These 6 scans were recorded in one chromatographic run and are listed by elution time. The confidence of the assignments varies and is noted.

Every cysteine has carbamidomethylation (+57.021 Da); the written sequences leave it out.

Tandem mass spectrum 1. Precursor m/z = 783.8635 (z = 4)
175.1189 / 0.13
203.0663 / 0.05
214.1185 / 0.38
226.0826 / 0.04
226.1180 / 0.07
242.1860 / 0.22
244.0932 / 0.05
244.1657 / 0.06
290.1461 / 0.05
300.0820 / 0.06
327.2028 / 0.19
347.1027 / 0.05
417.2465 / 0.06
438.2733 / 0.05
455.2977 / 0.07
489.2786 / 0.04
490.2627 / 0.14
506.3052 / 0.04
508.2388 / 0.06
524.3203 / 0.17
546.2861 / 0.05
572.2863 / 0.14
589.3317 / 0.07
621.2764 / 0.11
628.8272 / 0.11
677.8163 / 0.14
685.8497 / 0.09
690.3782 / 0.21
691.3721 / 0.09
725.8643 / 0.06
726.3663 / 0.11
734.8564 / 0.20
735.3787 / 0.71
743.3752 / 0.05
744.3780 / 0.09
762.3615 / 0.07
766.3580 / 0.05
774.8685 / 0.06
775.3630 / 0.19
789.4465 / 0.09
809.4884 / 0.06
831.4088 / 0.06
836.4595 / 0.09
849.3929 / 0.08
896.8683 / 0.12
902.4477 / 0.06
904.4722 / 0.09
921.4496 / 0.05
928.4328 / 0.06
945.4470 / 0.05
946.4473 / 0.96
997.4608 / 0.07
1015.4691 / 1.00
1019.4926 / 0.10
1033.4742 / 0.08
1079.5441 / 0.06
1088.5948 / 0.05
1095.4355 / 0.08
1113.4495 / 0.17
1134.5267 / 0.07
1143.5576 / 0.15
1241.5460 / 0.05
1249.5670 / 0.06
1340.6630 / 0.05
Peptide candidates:
* ENEATTAEHNHNKGN(+0.98)GGYKNESFLLNSR (very low, 30%)
* ENEATTAEHNHNKGNGGYKNESFLLNSR selected as M+1 (very low, 10%)
* ENEATTAEHNHN(+0.98)KGNGGYKNESFLLNSR (very low, 10%)
* ENEATTAEHN(+0.98)HNKGNGGYKNESFLLNSR (very low, 10%)
Deamidation and a 13C precursor both add about 1 Da.
Assigned peaks (top candidate): {"175.1189": "y1", "489.2786": "y4", "836.4595": "y7", "1079.5441": "y9", "685.8497": "y11^2", "244.0932": "b2", "226.0826": "b2-H2O"}

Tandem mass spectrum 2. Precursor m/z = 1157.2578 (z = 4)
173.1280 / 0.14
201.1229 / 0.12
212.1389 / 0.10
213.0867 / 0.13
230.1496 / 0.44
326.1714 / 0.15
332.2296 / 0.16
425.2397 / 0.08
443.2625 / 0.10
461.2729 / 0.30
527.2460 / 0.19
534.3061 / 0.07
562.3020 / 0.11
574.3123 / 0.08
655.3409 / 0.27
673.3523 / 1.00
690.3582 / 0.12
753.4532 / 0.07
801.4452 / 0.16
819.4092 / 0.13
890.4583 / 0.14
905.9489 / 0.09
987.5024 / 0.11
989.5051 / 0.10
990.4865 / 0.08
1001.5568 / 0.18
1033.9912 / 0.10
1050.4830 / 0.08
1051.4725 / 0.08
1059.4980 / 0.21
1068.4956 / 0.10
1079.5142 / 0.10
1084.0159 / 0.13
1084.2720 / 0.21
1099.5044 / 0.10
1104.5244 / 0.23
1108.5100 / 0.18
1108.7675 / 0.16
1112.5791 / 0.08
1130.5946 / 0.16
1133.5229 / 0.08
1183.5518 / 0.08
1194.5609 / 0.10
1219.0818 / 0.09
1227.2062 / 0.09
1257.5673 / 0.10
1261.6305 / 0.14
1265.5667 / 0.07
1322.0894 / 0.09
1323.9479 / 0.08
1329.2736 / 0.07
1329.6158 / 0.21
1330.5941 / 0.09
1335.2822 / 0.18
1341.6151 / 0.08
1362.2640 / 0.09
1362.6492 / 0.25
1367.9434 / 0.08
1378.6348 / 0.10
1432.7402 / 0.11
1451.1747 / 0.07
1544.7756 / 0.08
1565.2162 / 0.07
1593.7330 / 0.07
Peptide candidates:
* VTKPDLVHQEAVDKEES(+79.97)YES(+79.97)SGEHES(+79.97)LTMESLKPDEGKK (very low, 15%)
* VTKPDLVHQEAVDKEES(+79.97)YESS(+79.97)GEHES(+79.97)LTMESLKPDEGKK (very low, 15%)
* VTKPDLVHQEAVDKEESYES(+79.97)S(+79.97)GEHES(+79.97)LTMESLKPDEGKK (very low, 10%)
* VTKPDLVHQEAVDKEES(+79.97)Y(+79.97)ESSGEHES(+79.97)LTMESLKPDEGKK (very low, 10%)
The doubt is over which residue is modified.
Assigned peaks (top candidate): {"332.2296": "y3", "461.2729": "y4", "673.3523": "y6", "801.4452": "y7", "1001.5568": "y9", "1130.5946": "y10", "1261.6305": "y11", "201.1229": "b2", "753.4532": "b7", "574.3123": "b10^2", "1432.7402": "b13", "443.2625": "y4-H2O", "655.3409": "y6-H2O", "1112.5791": "y10-H2O", "1544.7756": "y14-H3PO4", "905.9489": "y16-H3PO4^2", "173.1280": "a2", "326.1714": "int PDL", "425.2397": "int PDLV", "527.2460": "int PDEGK", "690.3582": "int PDLVHQ"}

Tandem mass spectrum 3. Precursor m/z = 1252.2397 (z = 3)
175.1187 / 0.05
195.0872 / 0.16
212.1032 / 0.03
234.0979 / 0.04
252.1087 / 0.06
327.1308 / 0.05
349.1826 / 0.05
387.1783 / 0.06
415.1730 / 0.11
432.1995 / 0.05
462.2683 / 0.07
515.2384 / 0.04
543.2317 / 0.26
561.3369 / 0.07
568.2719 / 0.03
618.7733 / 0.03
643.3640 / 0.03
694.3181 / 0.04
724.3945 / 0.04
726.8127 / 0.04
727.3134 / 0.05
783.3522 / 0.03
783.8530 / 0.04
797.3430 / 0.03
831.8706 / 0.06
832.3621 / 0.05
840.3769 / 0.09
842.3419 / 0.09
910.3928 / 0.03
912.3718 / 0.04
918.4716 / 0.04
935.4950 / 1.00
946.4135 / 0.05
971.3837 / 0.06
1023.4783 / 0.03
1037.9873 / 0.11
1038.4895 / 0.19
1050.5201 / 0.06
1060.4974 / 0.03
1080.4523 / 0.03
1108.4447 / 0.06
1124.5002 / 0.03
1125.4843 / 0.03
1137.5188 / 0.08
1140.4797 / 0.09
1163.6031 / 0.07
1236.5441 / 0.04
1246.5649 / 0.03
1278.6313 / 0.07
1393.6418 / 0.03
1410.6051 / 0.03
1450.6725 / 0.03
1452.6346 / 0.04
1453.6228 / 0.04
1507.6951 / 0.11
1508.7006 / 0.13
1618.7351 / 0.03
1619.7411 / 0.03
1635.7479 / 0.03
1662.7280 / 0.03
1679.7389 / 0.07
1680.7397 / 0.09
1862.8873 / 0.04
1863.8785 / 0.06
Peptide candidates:
* HGGYQPSDEHKTDLNPDN(+0.98)LQGGDDLDPNYVLSSR (moderate, 70%)
* HGGYQPSDEHKTDLNPDNLQGGDDLDPNYVLSSR selected as M+1 (very low, 25%)
Assigned peaks (top candidate): {"175.1187": "y1", "349.1826": "y3", "462.2683": "y4", "561.3369": "y5", "724.3945": "y6", "935.4950": "y8", "1050.5201": "y9", "1163.6031": "y10", "1278.6313": "y11", "1450.6725": "y13", "1507.6951": "y14", "1635.7479": "y15", "1863.8785": "y17", "1038.4895": "y19^2", "195.0872": "b2", "252.1087": "b3", "415.1730": "b4", "543.2317": "b5", "727.3134": "b7", "842.3419": "b8", "971.3837": "b9", "1108.4447": "b10", "1236.5441": "b11", "618.7733": "b11^2", "726.8127": "b13^2", "783.3522": "b14^2", "1679.7389": "b15", "840.3769": "b15^2", "946.4135": "b17^2", "1124.5002": "b20^2", "1410.6051": "b26^2", "918.4716": "y8-NH3", "1618.7351": "y15-NH3", "234.0979": "b3-H2O", "1662.7280": "b15-NH3", "831.8706": "b15-NH3^2", "387.1783": "a4", "515.2384": "a5", "1080.4523": "a10", "1246.5649": "precursor-NH3^3", "212.1032": "int NP", "327.1308": "int NPD", "694.3181": "int PSDEHK", "783.8530": "b14^2 M+1", "1508.7006": "y14 M+1", "1619.7411": "y15-NH3 M+1", "1680.7397": "b15 M+1"}

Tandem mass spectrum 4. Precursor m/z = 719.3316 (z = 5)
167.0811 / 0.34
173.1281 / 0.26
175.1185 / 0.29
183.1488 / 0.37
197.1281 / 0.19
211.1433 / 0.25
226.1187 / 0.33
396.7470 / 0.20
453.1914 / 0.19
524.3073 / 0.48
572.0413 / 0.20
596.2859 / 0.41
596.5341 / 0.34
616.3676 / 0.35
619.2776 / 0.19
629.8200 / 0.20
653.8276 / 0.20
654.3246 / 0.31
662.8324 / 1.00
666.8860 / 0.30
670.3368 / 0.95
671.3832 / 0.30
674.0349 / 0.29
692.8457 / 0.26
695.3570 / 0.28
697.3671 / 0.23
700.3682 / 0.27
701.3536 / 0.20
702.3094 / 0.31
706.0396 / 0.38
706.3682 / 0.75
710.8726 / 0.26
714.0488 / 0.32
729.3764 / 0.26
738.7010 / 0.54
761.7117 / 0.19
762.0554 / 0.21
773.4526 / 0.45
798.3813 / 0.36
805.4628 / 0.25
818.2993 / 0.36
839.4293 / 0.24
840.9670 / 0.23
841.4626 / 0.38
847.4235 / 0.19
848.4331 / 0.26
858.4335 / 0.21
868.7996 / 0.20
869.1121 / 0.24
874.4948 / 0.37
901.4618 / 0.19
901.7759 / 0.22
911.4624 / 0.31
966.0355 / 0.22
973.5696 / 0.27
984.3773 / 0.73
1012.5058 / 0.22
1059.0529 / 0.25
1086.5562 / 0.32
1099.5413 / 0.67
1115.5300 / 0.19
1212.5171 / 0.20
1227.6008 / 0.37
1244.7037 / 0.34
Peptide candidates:
* TPS(+79.97)PPEEPSPLPS(+79.97)PTAS(+79.97)PNHTLAPASPAPVRPR (very low, 20%)
* TPS(+79.97)PPEEPS(+79.97)PLPSPTAS(+79.97)PNHTLAPASPAPVRPR (very low, 15%)
* T(+79.97)PSPPEEPS(+79.97)PLPSPTAS(+79.97)PNHTLAPASPAPVRPR (very low, 10%)
* T(+79.97)PSPPEEPSPLPS(+79.97)PTAS(+79.97)PNHTLAPASPAPVRPR (very low, 10%)
The doubt is over which residue is modified.
Assigned peaks (top candidate): {"175.1185": "y1", "396.7470": "y7^2", "524.3073": "y10^2", "616.3676": "y12^2", "666.8860": "y13^2", "840.9670": "y16^2", "1059.0529": "y20^2", "706.3682": "y20^3", "818.2993": "b7", "1212.5171": "b11", "984.3773": "b9-H2O", "841.4626": "y16^2 M+1"}

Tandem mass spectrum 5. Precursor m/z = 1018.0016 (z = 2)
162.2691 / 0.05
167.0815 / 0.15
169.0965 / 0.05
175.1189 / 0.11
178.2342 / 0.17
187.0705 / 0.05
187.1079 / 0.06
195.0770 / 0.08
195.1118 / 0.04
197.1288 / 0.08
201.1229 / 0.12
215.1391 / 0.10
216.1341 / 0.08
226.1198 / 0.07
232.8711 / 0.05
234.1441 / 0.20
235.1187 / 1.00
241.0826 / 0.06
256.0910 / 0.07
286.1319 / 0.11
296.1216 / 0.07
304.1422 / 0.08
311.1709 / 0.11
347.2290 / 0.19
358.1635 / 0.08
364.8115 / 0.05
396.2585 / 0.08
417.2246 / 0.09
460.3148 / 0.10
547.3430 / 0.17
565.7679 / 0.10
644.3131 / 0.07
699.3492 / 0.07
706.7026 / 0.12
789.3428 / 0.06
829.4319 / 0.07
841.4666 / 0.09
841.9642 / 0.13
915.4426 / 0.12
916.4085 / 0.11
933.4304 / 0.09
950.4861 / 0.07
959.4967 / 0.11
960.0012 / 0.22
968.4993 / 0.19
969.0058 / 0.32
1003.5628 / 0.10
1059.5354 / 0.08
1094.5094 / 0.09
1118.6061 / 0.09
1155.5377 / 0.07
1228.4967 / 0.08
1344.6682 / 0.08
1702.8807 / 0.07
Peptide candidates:
* HPS(+79.97)LASSGVN(+0.98)GGTQLSILSK selected as M+1 (high, 90%)
Modifications: phosphorylation on S3 and deamidation on N10; Share of listed intensity explained: 49%; Bonds covered: 7 of 19
Assigned peaks: {"234.1441": "y2", "347.2290": "y3", "460.3148": "y4", "547.3430": "y5", "1003.5628": "y10", "1118.6061": "y11", "235.1187": "b2", "916.4085": "b9", "216.1341": "y2-H2O", "304.1422": "b3-H3PO4", "417.2246": "b4-H3PO4", "933.4304": "b10-H3PO4", "1228.4967": "b13-H2O", "1702.8807": "b18-H3PO4", "968.4993": "precursor-H3PO4^2", "201.1229": "int LS", "969.0058": "precursor-H3PO4^2 M+1"}

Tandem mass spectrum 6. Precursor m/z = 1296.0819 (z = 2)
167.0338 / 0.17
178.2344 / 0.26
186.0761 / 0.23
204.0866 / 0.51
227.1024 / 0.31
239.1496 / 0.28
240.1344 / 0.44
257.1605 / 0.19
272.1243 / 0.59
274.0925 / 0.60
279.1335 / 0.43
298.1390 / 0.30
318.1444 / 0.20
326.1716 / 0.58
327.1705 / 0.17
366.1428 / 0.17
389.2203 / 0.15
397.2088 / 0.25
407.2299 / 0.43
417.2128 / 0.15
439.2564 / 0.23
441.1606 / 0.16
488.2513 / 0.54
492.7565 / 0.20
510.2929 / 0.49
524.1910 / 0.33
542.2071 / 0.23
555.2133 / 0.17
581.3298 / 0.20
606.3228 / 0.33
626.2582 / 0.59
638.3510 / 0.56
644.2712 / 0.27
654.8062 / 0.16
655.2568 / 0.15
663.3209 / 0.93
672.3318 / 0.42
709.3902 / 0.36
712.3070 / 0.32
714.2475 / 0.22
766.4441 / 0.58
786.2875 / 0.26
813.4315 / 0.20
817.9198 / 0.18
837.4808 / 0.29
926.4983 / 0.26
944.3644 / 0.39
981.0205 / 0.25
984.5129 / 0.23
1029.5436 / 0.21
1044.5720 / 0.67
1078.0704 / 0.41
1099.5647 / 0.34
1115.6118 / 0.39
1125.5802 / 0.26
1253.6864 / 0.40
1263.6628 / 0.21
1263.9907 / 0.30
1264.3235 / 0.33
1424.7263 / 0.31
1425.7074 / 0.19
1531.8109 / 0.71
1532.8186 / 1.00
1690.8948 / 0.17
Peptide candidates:
* GDVMSTACGT(+79.97)PGYVAPEVLAQKPY (low, 45%)
* GDVMS(+79.97)TACGTPGYVAPEVLAQKPY (very low, 25%)
* GDVMST(+79.97)ACGTPGYVAPEVLAQKPY (very low, 20%)
The doubt is over which residue is modified.
Assigned peaks (top candidate): {"279.1335": "y2", "407.2299": "y3", "606.3228": "y5", "1044.5720": "y9", "1115.6118": "y10", "1531.8109": "y14", "272.1243": "b3", "389.2203": "y3-H2O", "644.2712": "b7-H2O", "1532.8186": "y14 M+1"}

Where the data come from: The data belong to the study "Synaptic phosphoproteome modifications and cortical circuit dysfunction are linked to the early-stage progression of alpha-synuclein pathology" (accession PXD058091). The origin of the sample is Mus musculus. Experimental condition: strain: C57; material: sensorimotor cortex homogenate; treatment: alpha-synuclein preformed fibrils; time: 3 months post-injection; extract: phosphopeptide enrichment (PolyMAC). The digest was prepared with trypsin. Measured on Orbitrap Fusion Lumos (HCD).